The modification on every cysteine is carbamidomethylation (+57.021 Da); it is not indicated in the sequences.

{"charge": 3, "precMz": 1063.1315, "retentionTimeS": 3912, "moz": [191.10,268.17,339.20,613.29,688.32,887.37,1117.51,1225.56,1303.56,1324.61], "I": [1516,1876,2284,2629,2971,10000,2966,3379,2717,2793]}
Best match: KEEGGDEAAPVAAVEGGEGMADGDEKPAAEETA, 60%
Interpreted peaks:
ion	m/z
y2	191.10
int APV	268.17
int AAPV	339.20
b13++	613.29
y7	688.32
b9	887.37
y11	1117.51
b13	1225.56
y13	1303.56

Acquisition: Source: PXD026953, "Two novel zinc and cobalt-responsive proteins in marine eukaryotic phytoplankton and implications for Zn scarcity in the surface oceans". The study asks how marine diatoms respond at the proteome level to scarce zinc and cobalt, and identifies two Zn/Co responsive proteins (ZCRP-A and ZCRP-B). In this dataset, Thalassiosira pseudonana cultures grown with added zinc (no cobalt) or with a range of added cobalt (no zinc) were analysed by label-free global proteomics. The sample was digested using trypsin. Recorded on Q Exactive.